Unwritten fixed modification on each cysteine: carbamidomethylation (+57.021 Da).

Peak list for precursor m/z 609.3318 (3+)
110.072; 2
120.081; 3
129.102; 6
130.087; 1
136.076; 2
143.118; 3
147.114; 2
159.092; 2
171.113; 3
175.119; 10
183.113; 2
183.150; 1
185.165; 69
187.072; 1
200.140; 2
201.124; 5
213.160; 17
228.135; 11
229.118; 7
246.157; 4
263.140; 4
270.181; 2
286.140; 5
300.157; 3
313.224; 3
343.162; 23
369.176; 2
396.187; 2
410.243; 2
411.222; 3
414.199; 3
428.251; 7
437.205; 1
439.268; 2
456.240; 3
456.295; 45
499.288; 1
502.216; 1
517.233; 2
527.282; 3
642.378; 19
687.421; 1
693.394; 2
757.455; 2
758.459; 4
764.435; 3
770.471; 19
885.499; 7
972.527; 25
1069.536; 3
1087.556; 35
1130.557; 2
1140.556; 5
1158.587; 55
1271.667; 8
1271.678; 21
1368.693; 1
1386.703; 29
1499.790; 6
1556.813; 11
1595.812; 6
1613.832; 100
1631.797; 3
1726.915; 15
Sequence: VLGGLDLADSDKWPIAR [99%]
Modifications: none
Error: +0.1 ppm
Share of listed intensity explained: 86%
Backbone bonds with an ion: 15 of 16
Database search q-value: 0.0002
Protein's organism: Trypanosoma brucei
Measured neutral mass: 1824.974 Da
Order not fixed by the main ion series: P14-I15
Peaks accounted for:
int. LG-CO 143.118
immonium W 159.092
int. LG 171.113
y1 175.119
a2 185.165
int. AD 187.072
int. LD-CO 201.124
b2 213.160
int. LGG 228.135
int. LD 229.118
y2 246.157
b3 270.181
int. GLD 286.140
int. DLA 300.157
int. GGLD 343.162
y4-NH3 439.268
y4 456.295
y5 642.378
y6 770.471
y7 885.499
y8 972.527
y9-H2O 1069.536
y9 1087.556
y10 1158.587
y11 1271.678
y12-H2O 1368.693
y12 1386.703
y13 1499.790
y14 1556.813
y15-H2O 1595.812
y15 1613.832
y16 1726.915

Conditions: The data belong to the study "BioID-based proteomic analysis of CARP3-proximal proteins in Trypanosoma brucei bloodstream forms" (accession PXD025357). The sample comes from Trypanosoma brucei. Sample details: material: cells; time: bloodstream form. Digestion: trypsin. Spectra were acquired on Q Exactive. Note that fragments of known charge are reported as if singly charged.